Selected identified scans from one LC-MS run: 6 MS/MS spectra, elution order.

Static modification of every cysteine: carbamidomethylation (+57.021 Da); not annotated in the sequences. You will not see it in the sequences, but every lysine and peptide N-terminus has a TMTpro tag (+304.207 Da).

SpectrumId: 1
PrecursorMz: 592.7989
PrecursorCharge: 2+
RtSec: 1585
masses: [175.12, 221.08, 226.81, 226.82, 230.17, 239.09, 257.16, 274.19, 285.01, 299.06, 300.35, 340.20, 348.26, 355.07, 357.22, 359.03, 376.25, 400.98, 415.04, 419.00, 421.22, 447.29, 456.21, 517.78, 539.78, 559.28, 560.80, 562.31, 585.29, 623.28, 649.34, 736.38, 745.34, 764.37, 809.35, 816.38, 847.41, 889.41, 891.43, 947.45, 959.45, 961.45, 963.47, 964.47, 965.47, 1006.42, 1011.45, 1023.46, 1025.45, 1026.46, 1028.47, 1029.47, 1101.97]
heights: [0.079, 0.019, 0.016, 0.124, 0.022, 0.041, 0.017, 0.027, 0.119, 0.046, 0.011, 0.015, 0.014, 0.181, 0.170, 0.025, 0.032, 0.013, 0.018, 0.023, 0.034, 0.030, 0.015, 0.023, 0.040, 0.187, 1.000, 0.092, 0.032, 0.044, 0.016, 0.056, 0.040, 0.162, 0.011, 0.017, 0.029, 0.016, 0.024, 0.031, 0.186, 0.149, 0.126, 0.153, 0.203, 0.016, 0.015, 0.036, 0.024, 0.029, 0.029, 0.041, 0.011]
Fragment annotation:
175.12: y1
257.16: y2-17
274.19: y2
348.26: a1
357.22: y3-64
376.25: b1
421.22: y3
447.29: b2
559.28: y5-64
560.80: prec-64(2+)
562.31: b3
623.28: y5
649.34: b4
736.38: a5
764.37: b5
809.35: y7
847.41: b6-64
Rank 1: AADSDM(ox)VR
How sure: 0.90
Alternative assignments: none close
Theoretical neutral mass: 1183.5828 Da
Share of listed intensity explained: 51%
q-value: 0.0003
Stretches of unproven order: none

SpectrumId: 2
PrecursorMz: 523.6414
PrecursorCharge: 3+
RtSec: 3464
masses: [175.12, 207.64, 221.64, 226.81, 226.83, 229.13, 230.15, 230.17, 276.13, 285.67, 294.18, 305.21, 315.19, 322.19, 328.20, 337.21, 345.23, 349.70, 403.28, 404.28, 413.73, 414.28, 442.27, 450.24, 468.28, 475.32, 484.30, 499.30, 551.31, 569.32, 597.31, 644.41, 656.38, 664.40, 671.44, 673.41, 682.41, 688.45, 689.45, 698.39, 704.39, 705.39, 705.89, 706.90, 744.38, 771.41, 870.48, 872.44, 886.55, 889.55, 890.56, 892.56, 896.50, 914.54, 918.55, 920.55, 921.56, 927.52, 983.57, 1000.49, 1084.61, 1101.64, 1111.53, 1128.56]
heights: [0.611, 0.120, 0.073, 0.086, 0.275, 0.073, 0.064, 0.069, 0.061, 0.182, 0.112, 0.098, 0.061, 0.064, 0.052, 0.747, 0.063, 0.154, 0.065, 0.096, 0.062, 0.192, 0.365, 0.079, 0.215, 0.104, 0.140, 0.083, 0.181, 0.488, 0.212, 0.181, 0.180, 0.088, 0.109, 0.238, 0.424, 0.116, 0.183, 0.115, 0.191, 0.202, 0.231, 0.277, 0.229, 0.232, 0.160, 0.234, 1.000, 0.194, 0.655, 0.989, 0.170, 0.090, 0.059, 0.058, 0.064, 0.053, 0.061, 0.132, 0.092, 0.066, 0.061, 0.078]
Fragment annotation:
175.12: y1
305.21: tag ion
328.20: y6-18(2+)
337.21: y6(2+)
468.28: b1
484.30: y4-17
569.32: b2
656.38: y6-17
664.40: b3-18
673.41: y6
682.41: b3
771.41: y7-17
870.48: y8-17
896.50: b5
983.57: y9-17
1084.61: y10-17
1101.64: y10
Rank 1: YTLVDTAGLRR
How sure: 0.99
Alternative assignments: none close
Theoretical neutral mass: 1567.9007 Da
Share of listed intensity explained: 33%
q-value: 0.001
Stretches of unproven order: V4-D5, T6-R10
Probably mixed in: HQQQFFQFR/3 at m/z 523.95, with y2 322.19, y3 450.24, y4 597.31, b3 698.39, y5 744.38, y6 872.44, y8 1128.56

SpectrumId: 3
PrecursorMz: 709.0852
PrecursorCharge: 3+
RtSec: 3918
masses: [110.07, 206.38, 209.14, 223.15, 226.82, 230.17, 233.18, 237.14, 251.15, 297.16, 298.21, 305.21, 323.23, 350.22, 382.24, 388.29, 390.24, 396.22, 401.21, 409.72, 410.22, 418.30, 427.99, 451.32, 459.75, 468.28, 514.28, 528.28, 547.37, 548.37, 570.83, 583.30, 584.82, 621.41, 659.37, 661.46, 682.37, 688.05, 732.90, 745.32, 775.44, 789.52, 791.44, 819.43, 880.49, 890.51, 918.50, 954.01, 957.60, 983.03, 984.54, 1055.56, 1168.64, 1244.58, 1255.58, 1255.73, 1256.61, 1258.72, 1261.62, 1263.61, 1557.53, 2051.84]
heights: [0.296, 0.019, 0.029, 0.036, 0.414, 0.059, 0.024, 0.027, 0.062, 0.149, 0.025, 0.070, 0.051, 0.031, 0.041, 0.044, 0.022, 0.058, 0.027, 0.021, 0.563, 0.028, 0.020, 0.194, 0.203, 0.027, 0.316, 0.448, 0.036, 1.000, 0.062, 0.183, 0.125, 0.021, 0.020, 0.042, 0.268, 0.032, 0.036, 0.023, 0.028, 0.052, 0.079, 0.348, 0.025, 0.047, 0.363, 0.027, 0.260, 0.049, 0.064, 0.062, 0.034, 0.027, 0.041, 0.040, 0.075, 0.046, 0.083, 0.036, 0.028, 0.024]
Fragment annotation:
110.07: immonium H
209.14: int. VH-28
223.15: int. HL-28
237.14: int. VH
251.15: int. HL
297.16: int. PAGA
305.21: tag ion
350.22: int. VHL
401.21: b4-18(2+)
410.22: b4(2+)
451.32: y1
459.75: b5(2+)
468.28: b1
528.28: b6(2+)
548.37: y2
583.30: b2
584.82: b7(2+)
661.46: y3
682.37: b3
732.90: b11(2+)
789.52: y5
791.44: a4
819.43: b4
890.51: a5
918.50: b5
957.60: y7
1055.56: b6
1168.64: b7
Rank 1: YDVHVHLPAGAIPK
How sure: 0.99
Alternative assignments: none close
Theoretical neutral mass: 2124.2341 Da
Share of listed intensity explained: 72%
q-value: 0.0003
Stretches of unproven order: P8-A9, G10-A11

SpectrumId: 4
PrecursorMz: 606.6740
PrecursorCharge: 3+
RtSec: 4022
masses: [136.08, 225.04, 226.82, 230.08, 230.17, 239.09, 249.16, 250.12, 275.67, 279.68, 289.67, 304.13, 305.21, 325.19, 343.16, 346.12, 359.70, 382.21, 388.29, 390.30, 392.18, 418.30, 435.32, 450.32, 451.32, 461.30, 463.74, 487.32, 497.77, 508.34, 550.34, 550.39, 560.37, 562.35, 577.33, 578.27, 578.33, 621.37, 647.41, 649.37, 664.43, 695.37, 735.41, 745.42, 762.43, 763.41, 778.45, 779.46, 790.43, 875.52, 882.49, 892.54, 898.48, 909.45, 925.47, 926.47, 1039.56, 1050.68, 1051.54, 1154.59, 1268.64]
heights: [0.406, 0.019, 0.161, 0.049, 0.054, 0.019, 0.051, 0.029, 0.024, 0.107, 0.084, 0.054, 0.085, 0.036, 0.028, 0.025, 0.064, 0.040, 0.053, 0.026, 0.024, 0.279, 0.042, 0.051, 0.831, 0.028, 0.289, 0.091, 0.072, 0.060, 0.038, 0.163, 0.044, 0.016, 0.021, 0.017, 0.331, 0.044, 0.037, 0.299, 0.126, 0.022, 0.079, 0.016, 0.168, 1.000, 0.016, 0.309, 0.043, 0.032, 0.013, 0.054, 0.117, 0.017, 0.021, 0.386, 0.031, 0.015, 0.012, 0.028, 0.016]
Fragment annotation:
136.08: immonium Y
230.08: int. DN
305.21: tag ion
343.16: int. IDN
346.12: int. CAN
390.30: a1
392.18: int. YID
418.30: b1
451.32: y1
550.34: a2
550.39: y2
578.33: b2
621.37: a3
647.41: y3-17
649.37: b3
664.43: y3
735.41: a4
762.43: y4-17
763.41: b4
779.46: y4
875.52: y5-17
892.54: y5
898.48: a5
909.45: b5-17
926.47: b5
1039.56: b6
1154.59: b7
1268.64: b8
Rank 1: LCANYIDNVK
How sure: 0.99
Alternative assignments: none close
Theoretical neutral mass: 1817.0003 Da
Share of listed intensity explained: 75%
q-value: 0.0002
Stretches of unproven order: none

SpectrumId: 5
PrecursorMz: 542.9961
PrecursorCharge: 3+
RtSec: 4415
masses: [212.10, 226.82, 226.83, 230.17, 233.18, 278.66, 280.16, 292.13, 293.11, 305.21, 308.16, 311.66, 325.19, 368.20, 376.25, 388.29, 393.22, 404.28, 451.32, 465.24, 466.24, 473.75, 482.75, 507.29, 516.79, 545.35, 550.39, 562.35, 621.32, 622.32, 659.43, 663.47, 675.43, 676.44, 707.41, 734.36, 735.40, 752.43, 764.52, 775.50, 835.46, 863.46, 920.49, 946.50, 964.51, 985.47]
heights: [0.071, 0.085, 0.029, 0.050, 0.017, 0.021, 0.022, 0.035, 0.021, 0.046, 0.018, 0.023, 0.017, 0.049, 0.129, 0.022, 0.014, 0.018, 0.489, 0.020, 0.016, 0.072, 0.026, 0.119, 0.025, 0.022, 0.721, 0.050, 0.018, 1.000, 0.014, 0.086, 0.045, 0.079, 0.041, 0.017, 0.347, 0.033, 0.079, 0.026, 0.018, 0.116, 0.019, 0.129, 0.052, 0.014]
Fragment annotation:
305.21: tag ion
376.25: b1
451.32: y1
507.29: b2
550.39: y2
622.32: b3
663.47: y3
707.41: a4
735.40: b4
764.52: y4
835.46: a5
863.46: b5
946.50: b6-18
964.51: b6
Rank 1: AMDLQTIVK
How sure: 0.99
Alternative assignments: none close
Theoretical neutral mass: 1625.9672 Da
Share of listed intensity explained: 77%
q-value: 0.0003
Stretches of unproven order: none

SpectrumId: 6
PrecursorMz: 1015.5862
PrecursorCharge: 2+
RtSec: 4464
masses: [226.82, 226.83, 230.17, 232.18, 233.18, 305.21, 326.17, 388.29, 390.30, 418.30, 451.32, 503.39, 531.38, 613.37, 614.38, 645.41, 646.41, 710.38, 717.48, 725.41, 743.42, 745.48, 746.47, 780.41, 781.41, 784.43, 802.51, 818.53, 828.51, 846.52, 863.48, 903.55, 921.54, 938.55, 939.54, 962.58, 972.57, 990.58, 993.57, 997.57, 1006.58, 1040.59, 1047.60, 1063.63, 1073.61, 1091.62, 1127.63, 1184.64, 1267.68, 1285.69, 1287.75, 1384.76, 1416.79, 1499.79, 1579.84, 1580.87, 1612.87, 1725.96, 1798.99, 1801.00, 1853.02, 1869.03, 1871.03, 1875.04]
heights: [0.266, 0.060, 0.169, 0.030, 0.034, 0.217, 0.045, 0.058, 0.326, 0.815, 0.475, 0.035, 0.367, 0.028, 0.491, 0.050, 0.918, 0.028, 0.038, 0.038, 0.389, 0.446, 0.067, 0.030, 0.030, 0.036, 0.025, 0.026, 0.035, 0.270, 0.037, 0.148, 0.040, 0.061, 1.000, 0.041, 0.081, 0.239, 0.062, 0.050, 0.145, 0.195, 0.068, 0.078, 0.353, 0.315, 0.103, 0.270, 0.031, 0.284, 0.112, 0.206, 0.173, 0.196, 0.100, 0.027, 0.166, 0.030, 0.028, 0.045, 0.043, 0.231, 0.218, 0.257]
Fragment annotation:
305.21: tag ion
326.17: int. PVE
390.30: a1
418.30: b1
451.32: y1
503.39: a2
531.38: b2
614.38: y2
646.41: b3
717.48: a4
725.41: y3-18
743.42: y3
745.48: b4
828.51: b5-18
846.52: b5
903.55: b6
921.54: y5-18
939.54: y5
962.58: a7
972.57: b7-18
990.58: b7
1006.58: prec-18(2+)
1040.59: y6
1063.63: a8
1073.61: b8-18
1091.62: b8
1127.63: y7
1184.64: y8
1267.68: y9-18
1285.69: y9
1287.75: b10
1384.76: y10
1416.79: b11
1499.79: y11
1579.84: b12
1612.87: y12
Rank 1: IIDVTGSTPVEYK
How sure: 0.99
Alternative assignments: none close
Theoretical neutral mass: 2029.1593 Da
Share of listed intensity explained: 81%
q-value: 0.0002
Stretches of unproven order: P9-V10

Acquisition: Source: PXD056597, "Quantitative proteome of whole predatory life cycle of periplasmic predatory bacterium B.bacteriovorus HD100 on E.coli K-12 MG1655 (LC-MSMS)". Taxon: Bdellovibrio bacteriovorus HD100. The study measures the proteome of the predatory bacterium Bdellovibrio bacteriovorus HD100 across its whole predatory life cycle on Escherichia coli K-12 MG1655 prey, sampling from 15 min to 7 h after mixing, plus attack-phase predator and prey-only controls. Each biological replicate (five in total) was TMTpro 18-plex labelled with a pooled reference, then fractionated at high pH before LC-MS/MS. Sample details: strain: HD100 and K-12 MG1655; material: cell pellet; genotype: wild type; medium: Ca/HEPES buffer. For digestion, trypsin was used. Acquired on Orbitrap Fusion Lumos.